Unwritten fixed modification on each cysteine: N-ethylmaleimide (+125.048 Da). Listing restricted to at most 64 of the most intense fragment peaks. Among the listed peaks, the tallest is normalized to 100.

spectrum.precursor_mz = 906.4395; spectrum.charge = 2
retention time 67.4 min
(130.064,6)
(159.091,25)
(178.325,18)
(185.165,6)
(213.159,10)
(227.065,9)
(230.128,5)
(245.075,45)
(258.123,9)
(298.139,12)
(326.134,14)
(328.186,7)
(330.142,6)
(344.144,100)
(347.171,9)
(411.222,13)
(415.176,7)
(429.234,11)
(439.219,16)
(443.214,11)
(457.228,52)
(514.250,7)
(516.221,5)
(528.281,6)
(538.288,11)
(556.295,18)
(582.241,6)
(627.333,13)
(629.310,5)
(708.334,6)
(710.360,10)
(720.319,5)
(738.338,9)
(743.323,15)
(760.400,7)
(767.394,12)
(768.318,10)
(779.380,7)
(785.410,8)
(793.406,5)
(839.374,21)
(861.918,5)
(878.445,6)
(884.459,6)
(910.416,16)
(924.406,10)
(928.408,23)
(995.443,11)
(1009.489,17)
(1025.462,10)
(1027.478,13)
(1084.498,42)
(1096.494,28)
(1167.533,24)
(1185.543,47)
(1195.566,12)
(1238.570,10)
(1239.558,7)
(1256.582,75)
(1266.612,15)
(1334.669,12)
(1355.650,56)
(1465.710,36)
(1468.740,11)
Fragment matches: y3 347.17 | y6 743.32 | y8 928.41 | y9 1027.48 | y10 1084.50 | y11 1185.54 | y12 1256.58 | y13 1355.65 | y14 1468.74 | b2 245.08 | b3 344.14 | b4 457.23 | b5 556.30 | b6 627.33 | b8 785.41 | b13 1334.67 | b14 1465.71 | b16++ 861.92 | y11-H2O 1167.53 | y12-H2O 1238.57 | y12-NH3 1239.56 | b2-H2O 227.07 | b3-H2O 326.13 | b4-H2O 439.22 | b5-H2O 538.29 | b8-H2O 767.39 | a4 429.23 | int VI-CO 185.17 | int VI 213.16 | int WA-CO 230.13 | int WA 258.12 | int DVI 328.19 | imm. W 159.09
Candidates, best first:
  EDVIVATGVGQHQMWAA 99%
Chemical formula: C79H122N22O25S | Cleavages seen: 12 of 16 | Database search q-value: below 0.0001 | Observed mass: 1810.864 Da | Specificity: one end was not made by the enzyme

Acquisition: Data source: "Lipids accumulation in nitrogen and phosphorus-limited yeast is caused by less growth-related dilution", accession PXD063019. Species in the dataset: Yarrowia lipolytica and Rhodotorula toruloides. Sample details: strain: IFO0880; material: cells; method: label-free data-dependent acquisition, Orbitrap Fusion Lumos. The peptides come from proteins digested with trypsin. Peptide fragmentation: HCD.